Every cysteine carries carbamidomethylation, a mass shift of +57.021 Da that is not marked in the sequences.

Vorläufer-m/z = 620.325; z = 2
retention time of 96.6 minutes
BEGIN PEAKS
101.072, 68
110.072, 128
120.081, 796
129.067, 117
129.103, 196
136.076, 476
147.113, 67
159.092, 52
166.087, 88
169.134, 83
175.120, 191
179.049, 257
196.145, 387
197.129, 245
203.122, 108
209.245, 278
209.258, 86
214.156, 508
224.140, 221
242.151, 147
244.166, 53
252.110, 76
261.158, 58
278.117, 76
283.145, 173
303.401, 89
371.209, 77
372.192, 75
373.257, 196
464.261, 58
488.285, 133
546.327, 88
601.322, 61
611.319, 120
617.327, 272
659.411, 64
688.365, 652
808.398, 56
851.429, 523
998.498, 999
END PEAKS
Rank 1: QIFYAEDVVR
Chance of being right: 99%
Modifications: none; Molecular formula: C57H86N14O17; Theoretical neutral mass: 1238.6295 Da; Explained intensity: 66%; Backbone bonds with an ion: 7 of 9; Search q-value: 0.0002; Neutral mass: 1238.635 Da; Residues the ladder does not order: Q1-I2
Ion assignments: {"y8": 998.498, "F immonium": 120.081, "y6": 688.365, "y7": 851.429, "a2": 214.156, "Y immonium": 136.076, "y5": 617.327, "b2-H2O": 224.140, "y3": 373.257, "y1": 175.120, "b2": 242.151, "y4": 488.285, "precursor-H2O++": 611.319, "b3-H2O": 371.209, "b3-NH3": 372.192, "a1": 101.072, "int IF": 261.158}

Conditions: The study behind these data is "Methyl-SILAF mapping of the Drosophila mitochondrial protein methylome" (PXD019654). Sample organism: Drosophila melanogaster. Digestion enzyme: trypsin. The fragmentation method was HCD.